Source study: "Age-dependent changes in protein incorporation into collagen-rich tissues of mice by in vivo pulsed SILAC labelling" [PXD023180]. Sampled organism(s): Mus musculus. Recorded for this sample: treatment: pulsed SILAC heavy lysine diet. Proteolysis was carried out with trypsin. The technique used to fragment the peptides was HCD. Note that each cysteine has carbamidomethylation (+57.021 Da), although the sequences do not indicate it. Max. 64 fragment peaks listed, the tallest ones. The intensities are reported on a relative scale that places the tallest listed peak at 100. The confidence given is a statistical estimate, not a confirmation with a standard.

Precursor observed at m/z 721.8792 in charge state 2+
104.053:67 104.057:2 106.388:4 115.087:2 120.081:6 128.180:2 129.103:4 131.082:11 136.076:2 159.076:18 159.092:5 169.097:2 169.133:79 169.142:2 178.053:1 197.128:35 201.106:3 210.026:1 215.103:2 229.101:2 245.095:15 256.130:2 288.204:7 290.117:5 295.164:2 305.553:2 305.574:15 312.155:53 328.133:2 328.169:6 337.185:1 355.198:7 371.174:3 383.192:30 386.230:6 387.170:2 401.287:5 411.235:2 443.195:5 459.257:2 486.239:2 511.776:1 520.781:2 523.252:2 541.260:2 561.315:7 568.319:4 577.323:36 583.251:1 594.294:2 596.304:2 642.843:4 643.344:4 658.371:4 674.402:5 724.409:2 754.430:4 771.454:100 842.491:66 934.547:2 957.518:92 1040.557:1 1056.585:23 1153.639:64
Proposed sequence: SAMPVDAPLCLRL
Probability: 0.99
Modifications: only the fixed ones
Elemental formula: C62H107N17O18S2
Monoisotopic mass: 1441.7421 Da
Mass error: +1.2 ppm
Taxon: Mus musculus
Cleavage: one end was not made by the enzyme
Peaks accounted for:
mz,ion
771.454,y6
957.518,y8
169.133,int(PV-CO)
104.053,imm(M)
842.491,y7
1153.639,y10
312.155,int(PVD)
577.323,y10^2
197.128,int(PV)
383.192,int(PVDA)
1056.585,y9
159.076,b2
131.082,a2
288.204,y2
561.315,y4
328.169,int(MPV)
386.230,y6^2
290.117,b3
443.195,int(MPVD)
674.402,y5
401.287,y3
754.430,y6-NH3
643.344,y11^2+i
568.319,y10-H2O^2
642.843,y11^2
371.174,int(PLC)
201.106,int(MP-CO)
229.101,int(MP)
387.170,b4
215.103,int(VD)
486.239,b5
169.097,int(AP)
583.251,b6-H2O